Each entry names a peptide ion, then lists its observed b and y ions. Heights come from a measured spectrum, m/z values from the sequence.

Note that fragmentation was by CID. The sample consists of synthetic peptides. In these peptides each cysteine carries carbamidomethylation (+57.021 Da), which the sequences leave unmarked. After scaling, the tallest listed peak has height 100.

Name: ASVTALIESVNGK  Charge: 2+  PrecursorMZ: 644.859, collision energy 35
204.134 3 y2+
258.145 4 b3+
317.164 1 y6++
318.177 11 y3+
359.193 5 b4+
417.246 13 y4+
430.230 100 b5+
430.248 100 y8++
465.766 3 y9++
504.278 18 y5+
516.290 10 y10++
543.314 18 b6+
565.824 9 y11++
609.340 9 y12++
633.320 32 y6+
656.398 6 b7+
746.404 27 y7+
785.440 14 b8+
859.488 26 y8+
872.472 12 b9+
930.525 9 y9+
971.541 3 b10+
1031.573 7 y10+
1085.584 4 b11+
1130.642 1 y11+
1142.605 12 b12+

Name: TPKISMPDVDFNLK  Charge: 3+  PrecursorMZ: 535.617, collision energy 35
187.624 1 y3++
199.108 1 b2+
260.197 1 y2+
261.158 1 y4++
264.163 1 b5++
318.671 1 y5++
327.203 1 b3+
329.683 4 b6++
368.205 6 y6++
374.240 1 y3+
378.210 2 b7++
435.723 16 b8++
440.287 1 b4+
474.245 100 y8++
485.257 21 b9++
521.308 8 y4+
527.319 3 b5+
542.771 1 b10++
616.305 1 b11++
636.335 25 y5+
639.824 1 y11++
658.359 41 b6+
673.326 1 b12++
703.871 1 y12++
729.869 2 b13++
735.404 10 y6+
752.397 1 y13++
755.412 1 b7+
850.430 6 y7+
870.439 8 b8+
947.483 7 y8+
969.507 1 b9+
1084.534 1 b10+

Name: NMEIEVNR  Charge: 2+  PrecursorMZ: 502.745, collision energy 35
175.119 5 y1+
246.091 45 b2+
259.140 1 y4++
289.162 14 y2+
375.133 40 b3+
380.203 2 y6++
388.230 21 y3+
445.724 13 y7++
488.217 34 b4+
517.273 53 y4+
617.260 11 b5+
630.357 74 y5+
716.328 9 b6+
759.400 100 y6+
830.371 4 b7+
890.440 2 y7+

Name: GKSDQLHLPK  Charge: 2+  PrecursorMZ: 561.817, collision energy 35
186.124 11 b2+
244.166 41 y2+
273.156 3 b3+
304.200 1 y5++
315.166 3 b6++
357.250 19 y3+
368.229 1 y6++
383.696 6 b7++
388.183 21 b4+
469.259 26 y8++
488.764 9 b9++
494.309 15 y4+
516.241 8 b5+
533.306 13 y9++
607.393 9 y5+
629.325 9 b6+
735.451 19 y6+
766.384 31 b7+
850.478 14 y7+
879.468 100 b8+
937.510 54 y8+
976.521 12 b9+

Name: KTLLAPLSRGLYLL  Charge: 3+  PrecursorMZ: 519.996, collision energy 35
228.663 1 b4++
230.150 1 b2+
245.186 13 y2+
264.181 1 b5++
312.708 2 b6++
343.234 1 b3+
367.732 1 y6++
369.250 2 b7++
408.249 33 y3+
411.248 1 y7++
412.766 1 b8++
456.318 1 b4+
490.816 8 b9++
527.355 4 b5+
551.835 1 y10++
575.869 100 b11++
578.355 3 y5+
608.377 1 y11++
624.408 1 b6+
657.401 85 b12++
664.919 1 y12++
734.456 1 y6+
737.492 1 b7+
821.488 4 y7+
824.524 1 b8+
934.572 1 y8+
1031.625 1 y9+
1102.662 1 y10+
1215.746 1 y11+
1328.830 1 y12+
1429.878 1 y13+

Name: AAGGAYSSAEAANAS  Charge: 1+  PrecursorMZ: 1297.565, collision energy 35
491.225 1 b6+
562.247 2 y6+
578.257 1 b7+
633.284 2 y7+
665.289 1 b8+
720.316 3 y8+
736.326 3 b9+
807.348 4 y9+
865.369 18 b10+
936.406 23 b11+
970.411 3 y10+
1007.443 31 b12+
1041.448 1 y11+
1098.470 1 y12+
1121.486 25 b13+
1155.491 7 y13+
1192.523 100 b14+
1226.528 1 y14+

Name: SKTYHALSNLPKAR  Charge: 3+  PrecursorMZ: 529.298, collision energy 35
159.095 1 b3++
175.119 9 y1+
187.629 1 y3++
216.134 18 b2+
236.156 8 y4++
246.156 3 y2+
292.698 2 y5++
309.156 2 b5++
317.182 4 b3+
344.674 5 b6++
349.719 3 y6++
374.251 6 y3+
393.235 8 y7++
401.216 10 b7++
444.732 5 b8++
449.777 7 y8++
471.304 100 y4+
480.245 10 b4+
485.296 21 y9++
501.754 14 b9++
553.825 33 y10++
558.296 24 b10++
584.388 9 y5+
617.304 11 b5+
635.357 63 y11++
685.881 94 y12++
688.341 9 b6+
698.431 10 y6+
706.388 10 b13++
785.463 20 y7+
801.425 6 b7+
888.457 1 b8+
898.547 9 y8+
969.584 10 y9+
1002.500 4 b9+
1106.643 1 y10+
1115.584 3 b10+
1212.637 1 b11+